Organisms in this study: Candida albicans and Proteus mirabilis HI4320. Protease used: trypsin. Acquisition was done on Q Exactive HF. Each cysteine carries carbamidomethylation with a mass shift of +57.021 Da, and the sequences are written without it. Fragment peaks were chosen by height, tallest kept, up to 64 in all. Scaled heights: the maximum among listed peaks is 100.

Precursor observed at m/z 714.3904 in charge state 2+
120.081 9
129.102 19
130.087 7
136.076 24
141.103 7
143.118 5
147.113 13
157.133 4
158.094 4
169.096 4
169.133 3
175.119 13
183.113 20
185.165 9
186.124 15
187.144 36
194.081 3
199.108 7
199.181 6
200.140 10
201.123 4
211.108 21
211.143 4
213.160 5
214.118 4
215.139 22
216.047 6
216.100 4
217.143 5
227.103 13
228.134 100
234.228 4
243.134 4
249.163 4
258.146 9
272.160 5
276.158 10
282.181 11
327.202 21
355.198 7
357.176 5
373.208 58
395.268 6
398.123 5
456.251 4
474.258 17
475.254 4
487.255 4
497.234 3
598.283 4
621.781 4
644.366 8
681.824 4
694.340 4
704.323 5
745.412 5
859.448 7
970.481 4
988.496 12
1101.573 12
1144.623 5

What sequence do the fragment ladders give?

Precursor neutral mass is 1426.766 Da (m/z 714.3904, charge state 2+).

y ions read from the C-terminal end; the starting point is water plus a proton (19.018):
y1 147.113: +128.095 = K
y2 276.158: +129.045 = E
y3 373.208: +97.050 = P
y4 474.258: +101.050 = T
y6 644.366: +170.108 = tentatively A + V, or G + L/I, order unknown
y7 745.412: +101.046 = T
y8 859.448: +114.036 = N
y9 988.496: +129.048 = E
y10 1101.573: +113.077 = L/I
Whole peptide (MH+) minus the last y ion: 326.20 = an unread stretch

Beginning at a proton (1.007), read the b ions from the N-terminus:
b2 228.134: +227.127 = tentatively A + R, or L/I + N, or Q + V, order unknown
b3 327.202: +99.068 = V

Combined: <227.127>VLENT<170.108>TPEK. These steps give only the mass of each gap. Read L as L or I.

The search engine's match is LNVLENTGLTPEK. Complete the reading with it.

The gap of 227.127 is LN, calculated 227.127.
The gap of 170.108 is GL, calculated 170.106.
Whole peptide: calculated 1426.767 Da, measured 1426.766.

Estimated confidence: confident, 99%
Peak labels:
- y1+, 147.113
- y2+, 276.158
- y3+, 373.208
- y4+, 474.258
- y6+, 644.366
- y7+, 745.412
- y8+, 859.448
- y9+, 988.496
- y10+, 1101.573
- b2+, 228.134
- b3+, 327.202
- y1-H2O+, 129.102
- y1-NH3+, 130.087
- y2-H2O+, 258.146
- y3-H2O+, 355.198
- y4-H2O+, 456.251
- y9-H2O+, 970.481
- b2-NH3+, 211.108
- a2+, 200.140
- VL-CO internal, 185.165
- NV-CO internal, 186.124
- LT-CO internal, 187.144
- TP internal, 199.108
- VL internal, 213.160
- NV internal, 214.118
- LT internal, 215.139
- PE internal, 227.103
- LE internal, 243.134
- TGL internal, 272.160
- LEN internal, 357.176